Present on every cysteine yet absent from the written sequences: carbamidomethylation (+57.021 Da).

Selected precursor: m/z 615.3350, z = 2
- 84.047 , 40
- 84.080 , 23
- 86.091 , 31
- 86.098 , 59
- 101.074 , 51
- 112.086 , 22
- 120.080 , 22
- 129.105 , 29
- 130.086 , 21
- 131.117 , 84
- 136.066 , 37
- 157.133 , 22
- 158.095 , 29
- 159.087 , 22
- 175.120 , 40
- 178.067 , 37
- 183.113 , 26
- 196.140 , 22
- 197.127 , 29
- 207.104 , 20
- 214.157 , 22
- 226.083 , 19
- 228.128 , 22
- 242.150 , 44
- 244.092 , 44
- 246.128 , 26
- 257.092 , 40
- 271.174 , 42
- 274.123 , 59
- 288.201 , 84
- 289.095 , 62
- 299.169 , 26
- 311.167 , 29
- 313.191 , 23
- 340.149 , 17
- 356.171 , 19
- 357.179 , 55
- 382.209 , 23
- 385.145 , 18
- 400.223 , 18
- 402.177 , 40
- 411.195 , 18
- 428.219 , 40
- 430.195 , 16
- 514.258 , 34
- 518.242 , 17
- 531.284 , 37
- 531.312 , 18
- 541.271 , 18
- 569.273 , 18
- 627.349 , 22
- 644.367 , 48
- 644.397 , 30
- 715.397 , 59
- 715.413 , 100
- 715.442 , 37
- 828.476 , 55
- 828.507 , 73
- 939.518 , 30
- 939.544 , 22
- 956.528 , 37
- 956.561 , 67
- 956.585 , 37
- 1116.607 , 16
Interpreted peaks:
y6: 715.413
y2: 288.201
y7: 828.507
y8: 956.561
imm(L/I): 86.098
b2: 274.123
INE internal: 357.179
y5: 644.367
y2-NH3: 271.174
y1: 175.120
b3: 402.177
y4: 531.284
y4-NH3: 514.258
y8-NH3: 939.518
y1-NH3: 158.095
a2: 246.128
AIN internal: 299.169
y5-NH3: 627.349
imm(R-NH3): 112.086
b5-NH3: 569.273
y3-NH3: 400.223
Best candidate: LCQIAINELR - 99%
Elemental formula: C52H92N16O16S
Calculated mass: 1228.6598 Da
Mass error: -3.5 ppm
Matched intensity: 41%
Bonds covered: 7 of 9
Observed mass: 1228.655 Da
Order taken from the database: L1-C2, N7-E8

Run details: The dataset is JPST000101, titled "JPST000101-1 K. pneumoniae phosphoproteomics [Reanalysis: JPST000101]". In terms of species, the sample is from Klebsiella pneumoniae. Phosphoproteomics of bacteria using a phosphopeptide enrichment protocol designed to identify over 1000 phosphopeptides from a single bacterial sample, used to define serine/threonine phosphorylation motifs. Experimental condition: extract: phosphopeptide enrichment. Protein digestion was performed with trypsin. Tandem mass spectra were obtained on TripleTOF 5600.